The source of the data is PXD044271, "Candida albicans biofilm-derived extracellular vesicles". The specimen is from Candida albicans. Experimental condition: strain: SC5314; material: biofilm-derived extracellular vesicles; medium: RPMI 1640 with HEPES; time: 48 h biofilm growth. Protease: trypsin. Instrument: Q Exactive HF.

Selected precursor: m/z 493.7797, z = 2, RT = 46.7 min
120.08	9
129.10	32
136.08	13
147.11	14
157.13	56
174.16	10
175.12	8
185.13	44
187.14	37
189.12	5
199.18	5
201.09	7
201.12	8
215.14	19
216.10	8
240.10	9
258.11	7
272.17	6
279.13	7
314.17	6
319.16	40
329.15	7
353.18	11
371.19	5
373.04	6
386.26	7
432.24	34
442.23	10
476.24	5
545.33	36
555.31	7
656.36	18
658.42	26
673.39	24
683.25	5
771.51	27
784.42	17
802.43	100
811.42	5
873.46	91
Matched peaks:
147.11 y(1) +K
319.16 y(3) +GD
432.24 y(4) +L
545.33 y(5) +L
673.39 y(6) +Q
802.43 y(7) +E
873.46 y(8) +A
185.13 b(2) +LA
314.17 b(3) +E
442.23 b(4) +Q
555.31 b(5) +L
129.10 y(1)-H2O
656.36 y(6)-NH3
784.42 y(7)-H2O
157.13 a(2)
201.09 internal AE
240.10 internal EQ-H2O
258.11 internal EQ
329.15 internal AEQ
353.18 internal EQL-H2O
371.19 internal EQL
Call: LAEQLLGDK [99%]
Calculated mass: 985.5444 Da
Precursor error: +0.4 ppm
Cleavages seen: 7 of 8
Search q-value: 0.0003
Measured neutral mass: 985.545 Da